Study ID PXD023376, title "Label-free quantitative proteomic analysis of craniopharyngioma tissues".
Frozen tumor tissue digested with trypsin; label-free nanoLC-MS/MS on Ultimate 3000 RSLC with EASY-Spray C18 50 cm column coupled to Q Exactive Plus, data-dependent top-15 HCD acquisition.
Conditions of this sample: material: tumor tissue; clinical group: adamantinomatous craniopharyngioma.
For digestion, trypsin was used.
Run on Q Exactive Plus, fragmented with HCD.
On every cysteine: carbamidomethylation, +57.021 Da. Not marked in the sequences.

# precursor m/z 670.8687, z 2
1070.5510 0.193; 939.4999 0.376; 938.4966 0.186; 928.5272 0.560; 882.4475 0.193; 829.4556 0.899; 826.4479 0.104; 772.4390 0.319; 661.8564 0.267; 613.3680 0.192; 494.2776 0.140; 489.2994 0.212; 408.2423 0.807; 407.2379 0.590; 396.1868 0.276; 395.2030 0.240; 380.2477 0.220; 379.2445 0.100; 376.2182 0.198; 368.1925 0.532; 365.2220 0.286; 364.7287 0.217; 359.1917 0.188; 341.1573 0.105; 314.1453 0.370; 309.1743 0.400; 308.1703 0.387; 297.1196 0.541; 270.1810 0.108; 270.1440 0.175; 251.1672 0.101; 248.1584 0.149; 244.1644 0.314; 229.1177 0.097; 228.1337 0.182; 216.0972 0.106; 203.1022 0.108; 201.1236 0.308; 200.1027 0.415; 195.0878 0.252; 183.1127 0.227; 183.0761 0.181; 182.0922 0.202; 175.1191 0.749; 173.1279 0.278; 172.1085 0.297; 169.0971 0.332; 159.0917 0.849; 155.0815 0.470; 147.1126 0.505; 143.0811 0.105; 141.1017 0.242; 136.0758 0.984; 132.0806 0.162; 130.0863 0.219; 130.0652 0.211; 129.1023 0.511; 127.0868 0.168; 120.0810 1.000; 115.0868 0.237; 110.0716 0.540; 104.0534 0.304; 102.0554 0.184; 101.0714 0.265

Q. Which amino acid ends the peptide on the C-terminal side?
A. K, lysine.

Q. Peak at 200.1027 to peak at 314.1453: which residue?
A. Spacing 114.0426 -> asparagine (N), residue mass 114.0429.

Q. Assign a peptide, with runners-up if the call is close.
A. QANVVGPWIQTK, probability 99%

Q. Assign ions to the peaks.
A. a_1 101.0714, y_1-H2O 129.1023, y_1-NH3 130.0863, y_1 147.1126, immonium W 159.0917, a_2 172.1085, b_2-H2O 182.0922, b_2-NH3 183.0761, b_2 200.1027, y_2 248.1584, b_3-NH3 297.1196, b_3 314.1453, y_3-NH3 359.1917, y_3 376.2182, b_4-H2O 395.2030, b_4-NH3 396.1868, y_4 489.2994, y_6 772.4390, y_7 829.4556, y_8 928.5272

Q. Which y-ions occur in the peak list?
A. y1, y2, y3, y4, y6, y7 and y8.

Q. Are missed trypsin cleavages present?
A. None.

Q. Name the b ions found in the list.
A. b2 and b3.